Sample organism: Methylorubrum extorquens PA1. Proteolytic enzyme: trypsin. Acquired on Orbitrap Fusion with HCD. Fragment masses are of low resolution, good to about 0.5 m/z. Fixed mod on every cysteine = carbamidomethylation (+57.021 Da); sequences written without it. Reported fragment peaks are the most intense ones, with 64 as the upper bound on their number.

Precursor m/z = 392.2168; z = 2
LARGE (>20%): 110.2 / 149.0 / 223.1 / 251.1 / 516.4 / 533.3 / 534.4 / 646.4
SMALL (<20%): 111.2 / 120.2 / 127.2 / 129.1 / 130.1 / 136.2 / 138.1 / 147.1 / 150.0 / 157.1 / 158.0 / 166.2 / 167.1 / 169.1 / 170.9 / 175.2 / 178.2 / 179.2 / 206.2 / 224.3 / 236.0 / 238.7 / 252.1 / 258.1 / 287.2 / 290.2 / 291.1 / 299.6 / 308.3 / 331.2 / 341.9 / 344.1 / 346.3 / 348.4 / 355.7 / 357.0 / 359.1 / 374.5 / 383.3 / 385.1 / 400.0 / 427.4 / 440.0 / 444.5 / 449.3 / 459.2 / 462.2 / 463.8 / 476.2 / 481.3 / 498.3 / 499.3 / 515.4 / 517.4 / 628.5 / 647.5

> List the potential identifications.
HLGPGFR, probability 0.99

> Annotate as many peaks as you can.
[(533.3, "y5"), (223.1, "a2"), (251.1, "b2"), (646.4, "y6"), (534.4, "y5 isotope"), (647.5, "y6 isotope"), (175.2, "y1"), (290.2, "b3-H2O"), (476.2, "y4"), (383.3, "parent-H2O++"), (120.2, "imm(F)"), (459.2, "y4-NH3"), (157.1, "y1-H2O"), (462.2, "b5"), (308.3, "b3")]